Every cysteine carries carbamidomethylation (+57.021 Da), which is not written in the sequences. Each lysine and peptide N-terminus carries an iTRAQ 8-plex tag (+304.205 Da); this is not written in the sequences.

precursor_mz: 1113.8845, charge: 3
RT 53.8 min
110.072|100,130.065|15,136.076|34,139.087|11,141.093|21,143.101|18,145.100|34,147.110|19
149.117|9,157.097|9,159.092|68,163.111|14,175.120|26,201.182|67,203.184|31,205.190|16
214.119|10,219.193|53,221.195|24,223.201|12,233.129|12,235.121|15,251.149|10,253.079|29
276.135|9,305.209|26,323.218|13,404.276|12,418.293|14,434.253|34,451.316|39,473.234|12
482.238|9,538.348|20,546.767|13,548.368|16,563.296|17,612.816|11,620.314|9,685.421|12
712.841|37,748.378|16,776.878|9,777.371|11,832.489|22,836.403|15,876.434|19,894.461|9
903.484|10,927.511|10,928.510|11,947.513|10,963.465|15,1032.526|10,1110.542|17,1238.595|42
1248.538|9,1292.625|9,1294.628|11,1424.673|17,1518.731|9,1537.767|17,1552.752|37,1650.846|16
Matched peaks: 451.316 (y1+ +K), 538.348 (y2+ +S), 685.421 (y3+ +F), 832.489 (y4+ +F), 947.513 (y5+ +D), 1292.625 (y8+ +SEE), 1552.752 (y10+ +PY), 776.878 (y10++), 434.253 (b1+ +E), 563.296 (b2+ +E), 620.314 (b3+ +G), 748.378 (b4+ +Q), 876.434 (b5+ +Q), 963.465 (b6+ +S), 1110.542 (b7+ +F), 1238.595 (b8+ +Q), 1424.673 (b9+ +W), 1537.767 (b10+ +I), 1650.846 (b11+ +I), 894.461 (b12++ +H), 836.403 (y11-H2O++), 235.121 (HP internal), 251.149 (IH internal), 276.135 (FQ internal), 110.072 (H immonium), 136.076 (Y immonium), 159.092 (W immonium)
Sequences that fit:
1. EEGQQSFQWIIHPYSEEDFFSK - 0.99
Modified residues: only the fixed ones; Chemical formula: C140[13C]14H219N35[15N]2O46; Theoretical neutral mass: 3338.6345 Da; Intensity explained: 49%; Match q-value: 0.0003; Organism: Penaeus vannamei; Precursor neutral mass: 3338.632 Da

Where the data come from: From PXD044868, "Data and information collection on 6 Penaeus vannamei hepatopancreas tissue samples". Organism of origin: Penaeus vannamei. Experimental condition: material: hepatopancreas; treatment: white spot syndrome virus infection; time: 12 h post infection. Proteolysis was carried out with trypsin. Acquired on Q Exactive HF.